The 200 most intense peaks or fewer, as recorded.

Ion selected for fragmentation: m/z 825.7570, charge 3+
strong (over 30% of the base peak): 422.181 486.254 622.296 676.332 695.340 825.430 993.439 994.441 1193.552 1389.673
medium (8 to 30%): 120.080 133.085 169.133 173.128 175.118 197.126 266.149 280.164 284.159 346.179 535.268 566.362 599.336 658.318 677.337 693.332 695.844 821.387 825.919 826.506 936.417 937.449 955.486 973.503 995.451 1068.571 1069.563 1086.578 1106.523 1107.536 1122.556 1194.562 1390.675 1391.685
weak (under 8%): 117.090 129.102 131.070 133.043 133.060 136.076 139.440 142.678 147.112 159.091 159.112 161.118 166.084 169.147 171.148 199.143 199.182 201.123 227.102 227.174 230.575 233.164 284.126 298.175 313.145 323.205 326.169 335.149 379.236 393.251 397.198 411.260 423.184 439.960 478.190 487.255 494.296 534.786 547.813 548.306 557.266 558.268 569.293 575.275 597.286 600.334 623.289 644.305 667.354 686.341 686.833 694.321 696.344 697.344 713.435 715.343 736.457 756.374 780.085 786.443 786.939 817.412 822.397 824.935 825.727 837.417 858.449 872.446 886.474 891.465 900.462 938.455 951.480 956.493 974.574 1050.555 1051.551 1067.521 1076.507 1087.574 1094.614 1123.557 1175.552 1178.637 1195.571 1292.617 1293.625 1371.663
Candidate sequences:
  VVM[Oxidation]TQTPLSLPVSLGDQASISC[Carbamidomethyl]R (99%)
Modified residues: oxidation on M3 and carbamidomethylation on C22
Elemental formula: C104H179N29O36S2
Matched intensity: 64%
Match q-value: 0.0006
Specificity: one end was not made by the enzyme
Fragment annotation: 175.118 y1, 335.149 y2, 422.181 y3, 535.268 y4, 622.296 y5, 693.332 y6, 821.387 y7, 936.417 y8, 993.439 y9, 1106.523 y10, 1193.552 y11, 597.286 y11 2+, 1292.617 y12, 1389.673 y13, 695.340 y13 2+, 900.462 y17 2+, 199.143 b2, 346.179 b3, 575.275 b5, 676.332 b6, 886.474 b8, 973.503 b9, 1086.578 b10, 1175.552 y11-H2O, 1371.663 y13-H2O, 686.341 y13-H2O 2+, 686.833 y13-NH3 2+, 891.465 y17-H2O 2+, 557.266 b5-H2O, 658.318 b6-H2O, 955.486 b9-H2O, 1068.571 b10-H2O, 171.148 a2, 169.133 int(PV-CO), 173.128 int(LS-CO), 197.126 int(PV), 201.123 int(LS), 266.149 int(PVS-H2O), 280.164 int(PLS-H2O), 284.159 int(PVS), 298.175 int(PLS), 411.260 int(PLSL), 569.293 int(PVSLGD), 133.043 imm C(cam), 423.184 y3 M+1, 677.337 b6 M+1, 695.844 y13 2+ M+1, 696.344 y13 2+ M+2, 822.397 y7 M+1, 956.493 b9-H2O M+1, 994.441 y9 M+1, 995.451 y9 M+2, 1087.574 b10 M+1, 1107.536 y10 M+1, 1194.562 y11 M+1, 1195.571 y11 M+2, 1293.625 y12 M+1, 1390.675 y13 M+1, 1391.685 y13 M+2

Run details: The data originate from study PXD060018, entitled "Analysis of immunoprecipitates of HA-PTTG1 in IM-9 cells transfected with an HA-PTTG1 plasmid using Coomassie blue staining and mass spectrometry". This one is from Homo sapiens. Conditions of this sample: strain: IM-9; material: cells; genotype: overexpression of HA-PTTG1; treatment: anti-HA immunoprecipitation (bait HA-PTTG1); extract: anti-HA agarose immunoprecipitate, SDS-PAGE gel bands. The peptides come from proteins digested with trypsin. For these measurements the instrument was LTQ Orbitrap and fragmentation was done by HCD.